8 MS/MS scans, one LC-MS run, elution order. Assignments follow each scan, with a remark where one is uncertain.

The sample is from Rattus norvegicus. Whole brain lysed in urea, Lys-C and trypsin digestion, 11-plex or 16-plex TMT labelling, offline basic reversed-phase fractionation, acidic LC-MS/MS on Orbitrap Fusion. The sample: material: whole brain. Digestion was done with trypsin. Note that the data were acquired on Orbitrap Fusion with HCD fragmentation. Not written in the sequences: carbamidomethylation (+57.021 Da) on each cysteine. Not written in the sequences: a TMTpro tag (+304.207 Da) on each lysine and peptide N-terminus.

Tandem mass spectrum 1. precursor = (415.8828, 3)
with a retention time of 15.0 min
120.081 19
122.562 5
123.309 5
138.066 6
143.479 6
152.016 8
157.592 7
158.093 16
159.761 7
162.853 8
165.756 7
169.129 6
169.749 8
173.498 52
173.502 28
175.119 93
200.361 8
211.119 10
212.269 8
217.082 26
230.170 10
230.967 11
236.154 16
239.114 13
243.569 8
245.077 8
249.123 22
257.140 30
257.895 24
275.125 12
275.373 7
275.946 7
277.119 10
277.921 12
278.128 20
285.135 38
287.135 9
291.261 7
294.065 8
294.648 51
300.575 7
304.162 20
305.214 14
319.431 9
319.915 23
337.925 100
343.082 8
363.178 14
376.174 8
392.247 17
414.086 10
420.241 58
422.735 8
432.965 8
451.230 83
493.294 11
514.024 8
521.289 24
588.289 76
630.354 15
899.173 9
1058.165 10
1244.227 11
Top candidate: DTHHFER, fairly high
Marked peaks: imm F = 120.08, y1-NH3 = 158.09, y1 = 175.12, int(TH-CO) = 211.12, int(TH) = 239.11, int(FE-CO) = 249.12, int(HF-CO) = 257.14, int(HH) = 275.13, int(FE) = 277.12, int(HF) = 285.14, y2-NH3 = 287.14, y4^2+ = 294.65, y2 = 304.16, cleaved tag = 305.21, y5^2+ = 363.18, int(THH) = 376.17, a1 = 392.25, b1 = 420.24, y3 = 451.23, a2 = 493.29, b2 = 521.29, y4 = 588.29, a3 = 630.35

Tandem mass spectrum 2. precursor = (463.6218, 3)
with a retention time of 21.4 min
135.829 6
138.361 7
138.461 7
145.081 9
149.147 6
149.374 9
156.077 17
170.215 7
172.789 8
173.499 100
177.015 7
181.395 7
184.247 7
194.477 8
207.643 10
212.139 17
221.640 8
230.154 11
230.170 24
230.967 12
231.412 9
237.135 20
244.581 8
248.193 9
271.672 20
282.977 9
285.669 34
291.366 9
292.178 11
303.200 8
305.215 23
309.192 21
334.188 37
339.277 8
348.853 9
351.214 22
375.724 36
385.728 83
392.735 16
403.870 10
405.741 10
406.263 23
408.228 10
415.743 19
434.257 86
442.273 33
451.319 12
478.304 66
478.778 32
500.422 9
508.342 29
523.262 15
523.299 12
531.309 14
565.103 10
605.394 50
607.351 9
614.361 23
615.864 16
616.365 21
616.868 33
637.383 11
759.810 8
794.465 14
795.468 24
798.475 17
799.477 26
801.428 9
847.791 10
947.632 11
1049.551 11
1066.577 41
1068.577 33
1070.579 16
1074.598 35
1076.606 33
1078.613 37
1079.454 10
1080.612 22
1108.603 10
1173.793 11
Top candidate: EPPRPGK, low
Marked peaks: y3^2+ = 303.20, cleaved tag = 305.22, b4^2+ = 392.74, a1 = 406.26, b1 = 434.26, y1 = 451.32, y6^2+ = 478.30, y2 = 508.34, b2 = 531.31, y3 = 605.39

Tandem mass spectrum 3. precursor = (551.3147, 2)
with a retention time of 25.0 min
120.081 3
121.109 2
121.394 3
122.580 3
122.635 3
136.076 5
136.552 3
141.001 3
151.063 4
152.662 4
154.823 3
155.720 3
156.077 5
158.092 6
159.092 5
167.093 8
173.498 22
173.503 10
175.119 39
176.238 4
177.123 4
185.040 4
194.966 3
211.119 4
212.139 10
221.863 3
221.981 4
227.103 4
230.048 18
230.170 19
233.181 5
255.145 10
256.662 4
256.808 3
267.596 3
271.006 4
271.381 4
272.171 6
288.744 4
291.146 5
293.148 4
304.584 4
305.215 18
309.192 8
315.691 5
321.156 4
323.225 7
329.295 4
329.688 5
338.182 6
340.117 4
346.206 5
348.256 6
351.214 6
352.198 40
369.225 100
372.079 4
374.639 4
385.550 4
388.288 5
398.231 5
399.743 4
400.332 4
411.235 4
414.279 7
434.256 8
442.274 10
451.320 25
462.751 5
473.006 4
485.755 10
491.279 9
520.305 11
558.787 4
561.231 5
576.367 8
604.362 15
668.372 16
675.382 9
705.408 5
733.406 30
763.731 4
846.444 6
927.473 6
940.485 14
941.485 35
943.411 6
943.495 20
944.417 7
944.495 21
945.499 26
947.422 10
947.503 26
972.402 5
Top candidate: EGIEPPR, medium
Marked peaks: y1-NH3 = 158.09, y1 = 175.12, y2-NH3 = 255.15, y2 = 272.17, cleaved tag = 305.22, y3-H2O = 351.21, y3-NH3 = 352.20, y3 = 369.23, b1 = 434.26, b2 = 491.28, a3 = 576.37, b3 = 604.36, y6 = 668.37, a4 = 705.41, b4 = 733.41

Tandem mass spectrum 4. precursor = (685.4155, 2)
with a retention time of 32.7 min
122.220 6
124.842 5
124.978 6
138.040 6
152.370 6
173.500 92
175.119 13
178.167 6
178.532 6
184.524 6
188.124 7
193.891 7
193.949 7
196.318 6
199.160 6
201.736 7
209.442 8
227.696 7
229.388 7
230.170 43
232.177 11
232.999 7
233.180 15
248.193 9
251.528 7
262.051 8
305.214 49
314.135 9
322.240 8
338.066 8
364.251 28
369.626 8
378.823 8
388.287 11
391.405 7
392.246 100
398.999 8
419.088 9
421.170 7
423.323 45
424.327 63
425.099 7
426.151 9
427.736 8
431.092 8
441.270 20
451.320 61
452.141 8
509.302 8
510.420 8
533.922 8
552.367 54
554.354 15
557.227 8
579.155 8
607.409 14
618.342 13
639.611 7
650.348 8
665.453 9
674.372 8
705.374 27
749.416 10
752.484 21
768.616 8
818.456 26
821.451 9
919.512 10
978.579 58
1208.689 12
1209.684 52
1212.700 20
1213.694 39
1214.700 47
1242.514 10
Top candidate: SPESITK, fairly high
Marked peaks: cleaved tag = 305.21, int(PES) = 314.14, a1 = 364.25, b1 = 392.25, y5^2+ = 441.27, y1 = 451.32, y2 = 552.37, b3 = 618.34, y3 = 665.45, b4 = 705.37, y4 = 752.48, b5 = 818.46, b6 = 919.51, y6 = 978.58

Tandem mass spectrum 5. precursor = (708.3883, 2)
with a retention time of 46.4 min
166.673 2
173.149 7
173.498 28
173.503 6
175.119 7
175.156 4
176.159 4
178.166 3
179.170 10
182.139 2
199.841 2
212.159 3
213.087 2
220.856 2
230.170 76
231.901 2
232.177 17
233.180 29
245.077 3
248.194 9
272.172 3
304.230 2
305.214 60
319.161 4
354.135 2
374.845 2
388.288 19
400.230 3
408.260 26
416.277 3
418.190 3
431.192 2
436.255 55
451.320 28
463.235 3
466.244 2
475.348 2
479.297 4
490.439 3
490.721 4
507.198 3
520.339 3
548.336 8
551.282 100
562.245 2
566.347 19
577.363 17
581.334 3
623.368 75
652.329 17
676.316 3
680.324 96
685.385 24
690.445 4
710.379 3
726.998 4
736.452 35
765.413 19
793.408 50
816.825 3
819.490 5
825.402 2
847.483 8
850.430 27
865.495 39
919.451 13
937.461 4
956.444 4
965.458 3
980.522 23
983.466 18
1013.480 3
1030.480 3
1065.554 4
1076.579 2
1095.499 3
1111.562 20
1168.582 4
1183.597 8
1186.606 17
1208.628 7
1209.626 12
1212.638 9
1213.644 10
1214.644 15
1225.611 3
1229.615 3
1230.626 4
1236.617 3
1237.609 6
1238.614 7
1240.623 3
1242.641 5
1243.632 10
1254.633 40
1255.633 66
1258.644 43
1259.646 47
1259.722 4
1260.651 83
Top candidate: no confident match

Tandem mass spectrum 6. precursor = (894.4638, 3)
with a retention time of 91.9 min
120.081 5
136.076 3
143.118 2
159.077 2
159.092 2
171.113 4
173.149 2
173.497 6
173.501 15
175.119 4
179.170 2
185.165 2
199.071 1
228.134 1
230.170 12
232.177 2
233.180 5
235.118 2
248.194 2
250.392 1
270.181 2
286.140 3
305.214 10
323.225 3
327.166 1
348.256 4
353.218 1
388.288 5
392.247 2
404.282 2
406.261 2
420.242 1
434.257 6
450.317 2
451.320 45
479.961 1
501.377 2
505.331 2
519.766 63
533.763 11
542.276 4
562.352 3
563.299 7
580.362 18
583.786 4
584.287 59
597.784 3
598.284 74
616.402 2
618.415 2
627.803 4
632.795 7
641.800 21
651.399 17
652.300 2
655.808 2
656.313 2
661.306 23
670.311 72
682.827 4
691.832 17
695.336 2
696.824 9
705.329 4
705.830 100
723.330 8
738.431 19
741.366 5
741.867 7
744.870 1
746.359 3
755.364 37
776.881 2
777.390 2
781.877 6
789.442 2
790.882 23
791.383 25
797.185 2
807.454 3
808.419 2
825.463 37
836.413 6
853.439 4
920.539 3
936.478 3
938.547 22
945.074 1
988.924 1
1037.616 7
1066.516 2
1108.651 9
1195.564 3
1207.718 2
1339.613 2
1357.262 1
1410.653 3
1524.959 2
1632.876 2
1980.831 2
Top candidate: EECLM[Oxidation]FESGAVAVLSSAEK, high
Marked peaks: imm F = 120.08, int(GAV) = 228.13, int(VAV) = 270.18, cleaved tag = 305.21, a1 = 406.26, b1 = 434.26, y1 = 451.32, y2-H2O = 562.35, b2 = 563.30, y2 = 580.36, y3 = 651.40, a3 = 695.34, b3 = 723.33, y4 = 738.43, y5-H2O = 807.45, a4 = 808.42, y5 = 825.46, b4 = 836.41, y6-H2O = 920.54, y6 = 938.55, y7 = 1037.62, b6-CH4SO = 1066.52, y8 = 1108.65, b7-CH4SO = 1195.56, y9 = 1207.72, b9-CH4SO = 1339.61, b10-CH4SO = 1410.65

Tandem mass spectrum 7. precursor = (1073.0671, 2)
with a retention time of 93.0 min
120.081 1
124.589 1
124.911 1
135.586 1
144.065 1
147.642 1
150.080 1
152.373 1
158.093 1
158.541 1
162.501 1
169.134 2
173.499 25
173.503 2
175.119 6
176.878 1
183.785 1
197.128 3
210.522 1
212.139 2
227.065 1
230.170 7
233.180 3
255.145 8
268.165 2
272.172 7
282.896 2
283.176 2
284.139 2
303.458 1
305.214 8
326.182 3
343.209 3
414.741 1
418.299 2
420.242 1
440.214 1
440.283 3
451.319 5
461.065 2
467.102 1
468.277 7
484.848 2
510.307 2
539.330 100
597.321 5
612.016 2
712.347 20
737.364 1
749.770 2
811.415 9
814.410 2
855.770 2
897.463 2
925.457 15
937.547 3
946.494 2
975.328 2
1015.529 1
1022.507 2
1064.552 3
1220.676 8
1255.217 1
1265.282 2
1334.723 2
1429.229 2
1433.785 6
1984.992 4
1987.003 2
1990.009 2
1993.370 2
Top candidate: YEDVNPWLLGDPVAPR, high
Marked peaks: y1-NH3 = 158.09, int(PV-CO) = 169.13, y1 = 175.12, int(PV) = 197.13, y2-NH3 = 255.15, int(PVA) = 268.17, y2 = 272.17, int(PW) = 284.14, cleaved tag = 305.21, y3-NH3 = 326.18, y3 = 343.21, a1 = 440.28, b1 = 468.28, int(PWLL) = 510.31, y5 = 539.33, b2 = 597.32, b3 = 712.35, b4 = 811.42, a5 = 897.46, b5 = 925.46, y9 = 937.55, b6 = 1022.51, precursor-NH3^2+ = 1064.55, y11 = 1220.68, y12 = 1334.72, y13 = 1433.79

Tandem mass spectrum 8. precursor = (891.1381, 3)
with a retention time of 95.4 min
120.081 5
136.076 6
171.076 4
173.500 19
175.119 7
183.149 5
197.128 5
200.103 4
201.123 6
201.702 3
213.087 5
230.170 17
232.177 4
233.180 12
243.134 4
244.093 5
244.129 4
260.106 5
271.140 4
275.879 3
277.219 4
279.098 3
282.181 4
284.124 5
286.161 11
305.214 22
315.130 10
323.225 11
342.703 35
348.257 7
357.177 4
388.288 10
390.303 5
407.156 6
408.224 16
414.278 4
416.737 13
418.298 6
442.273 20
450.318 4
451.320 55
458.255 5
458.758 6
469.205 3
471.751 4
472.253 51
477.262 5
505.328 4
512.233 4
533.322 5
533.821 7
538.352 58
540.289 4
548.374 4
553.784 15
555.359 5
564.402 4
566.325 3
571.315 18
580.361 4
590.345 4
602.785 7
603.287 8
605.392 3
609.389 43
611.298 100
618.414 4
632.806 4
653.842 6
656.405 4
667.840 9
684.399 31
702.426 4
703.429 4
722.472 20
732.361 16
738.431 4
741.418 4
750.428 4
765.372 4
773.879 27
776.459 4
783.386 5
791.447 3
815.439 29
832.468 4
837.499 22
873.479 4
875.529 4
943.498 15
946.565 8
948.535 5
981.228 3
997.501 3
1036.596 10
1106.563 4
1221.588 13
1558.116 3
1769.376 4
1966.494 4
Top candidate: HELMQYDLETAAQDLASK, high
Marked peaks: imm Y = 136.08, int(AQ) = 200.10, int(EL) = 243.13, int(QD) = 244.09, int(TAA) = 244.13, int(MQ) = 260.11, int(AAQ) = 271.14, int(YD) = 279.10, b2^2+ = 286.16, cleaved tag = 305.21, int(AQD) = 315.13, b3^2+ = 342.70, int(QDL) = 357.18, int(QYD) = 407.16, b4^2+ = 408.22, a1 = 414.28, b1 = 442.27, y1 = 451.32, b5^2+ = 472.25, y2 = 538.35, b6^2+ = 553.78, b2 = 571.32, b7-NH3^2+ = 602.79, b7-NH3^2+ M+1 = 603.29, y3 = 609.39, b7^2+ = 611.30, a3 = 656.41, b8^2+ = 667.84, b3 = 684.40, y4 = 722.47, b9^2+ = 732.36, b10-H2O^2+ = 773.88, b4 = 815.44, y5 = 837.50, b5 = 943.50, y6-NH3 = 948.54, y7 = 1036.60, b6 = 1106.56, b7 = 1221.59